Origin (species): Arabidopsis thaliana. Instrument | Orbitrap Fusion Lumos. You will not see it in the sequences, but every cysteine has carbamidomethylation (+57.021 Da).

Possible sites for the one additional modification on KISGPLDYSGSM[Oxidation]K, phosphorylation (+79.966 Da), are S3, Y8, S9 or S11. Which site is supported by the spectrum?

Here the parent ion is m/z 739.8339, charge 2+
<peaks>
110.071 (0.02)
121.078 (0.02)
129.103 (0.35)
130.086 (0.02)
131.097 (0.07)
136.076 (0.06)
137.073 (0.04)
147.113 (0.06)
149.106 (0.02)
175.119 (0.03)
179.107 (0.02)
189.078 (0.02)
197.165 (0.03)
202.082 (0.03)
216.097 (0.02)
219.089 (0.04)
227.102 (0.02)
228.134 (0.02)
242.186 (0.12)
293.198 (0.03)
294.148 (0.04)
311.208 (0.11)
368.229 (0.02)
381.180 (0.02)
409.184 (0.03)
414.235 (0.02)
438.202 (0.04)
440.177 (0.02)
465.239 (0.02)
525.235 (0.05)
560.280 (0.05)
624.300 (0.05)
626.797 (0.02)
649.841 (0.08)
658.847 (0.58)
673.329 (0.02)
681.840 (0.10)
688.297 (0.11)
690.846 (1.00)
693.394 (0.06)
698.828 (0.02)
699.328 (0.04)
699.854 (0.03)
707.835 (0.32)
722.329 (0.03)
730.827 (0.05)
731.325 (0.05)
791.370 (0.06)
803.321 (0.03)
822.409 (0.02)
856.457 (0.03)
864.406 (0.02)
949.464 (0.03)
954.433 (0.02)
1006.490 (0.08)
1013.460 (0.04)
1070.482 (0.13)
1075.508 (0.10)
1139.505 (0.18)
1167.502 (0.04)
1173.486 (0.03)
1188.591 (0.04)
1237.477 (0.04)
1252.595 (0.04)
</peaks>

S3 bears the modification, and the peptide is KIS[Phospho]GPLDYSGSM[Oxidation]K. The assignment to S3 agrees with y6+ at 688.297, b7+ at 791.370 and y10+ at 1070.482, while the assignment to Y8 does not. The modification must be on S3, not on S9, to fit y6+ at 688.297, b7+ at 791.370 and y10+ at 1070.482. The fragment evidence, y6+ at 688.297, b7+ at 791.370 and y10+ at 1070.482, agrees with S3 but not with S11.

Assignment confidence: very strong, 99%
Ion assignments:
147.113 y1+ +K
294.148 y2+ +M[Oxidation]
381.180 y3+ +S
438.202 y4+ +G
525.235 y5+ +S
688.297 y6+ +Y
803.321 y7+ +D
1013.460 y9+ +PL
1070.482 y10+ +G
1237.477 y11+ +S[Phospho]
242.186 b2+ +KI
409.184 b3+ +S[Phospho]
791.370 b7+
954.433 b8+ +Y
129.103 y1-H2O+
130.086 y1-NH3+
624.300 y6-CH4SO+
949.464 y9-CH4SO+
1006.490 y10-CH4SO+
1139.505 y11-H3PO4+
1173.486 y11-CH4SO+
1252.595 y12-H3PO4+
626.797 y12-H3PO4++
311.208 b3-H3PO4+
368.229 b4-H3PO4+
693.394 b7-H3PO4+
856.457 b8-H3PO4+
1167.502 b11-H2O+
690.846 parent-H3PO4++
707.835 parent-CH4SO++
730.827 parent-H2O++
731.325 parent-NH3++
136.076 immonium Y